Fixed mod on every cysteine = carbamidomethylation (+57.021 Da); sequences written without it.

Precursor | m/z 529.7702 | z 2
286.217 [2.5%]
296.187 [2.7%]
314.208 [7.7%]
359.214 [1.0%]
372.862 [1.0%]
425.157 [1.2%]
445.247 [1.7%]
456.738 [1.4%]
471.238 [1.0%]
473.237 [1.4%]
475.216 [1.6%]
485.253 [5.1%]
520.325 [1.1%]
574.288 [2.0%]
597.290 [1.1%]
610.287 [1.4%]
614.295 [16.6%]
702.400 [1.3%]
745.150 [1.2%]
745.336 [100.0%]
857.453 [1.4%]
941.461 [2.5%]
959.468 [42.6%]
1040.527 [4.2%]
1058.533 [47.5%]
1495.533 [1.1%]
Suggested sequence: VK[+86.0368]MEYFR (prob. 0.90)
Monoisotopic mass: 1057.5267 Da
Bonds covered: 4 of 6
Source protein: Mitochondrial amidoxime reducing component 2 (Mtarc2, Q922Q1)
Species: Mus musculus
Observed mass: 1057.526 Da
Peak identities: 286.22 a2, 314.21 b2, 445.25 b3, 485.25 y3, 574.29 b4, 614.30 y4, 745.34 y5, 941.46 y6-H2O, 959.47 y6, 1058.53 p

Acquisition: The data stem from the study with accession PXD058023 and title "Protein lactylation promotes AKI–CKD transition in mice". Species: Mus musculus. Kidney tissue ground in liquid nitrogen and lysed in 8 M urea with deacetylase inhibitors (NAM, TSA). Proteins reduced with DTT, alkylated with iodoacetamide and digested with trypsin. Lactyl-lysine peptides enriched, analysed by LC-MS/MS on a timsTOF Pro. The sample: material: kidney. enzyme=trypsin. Acquisition instrument: timsTOF Pro. The software merged each recognised isotope cluster into one peak at charge 1.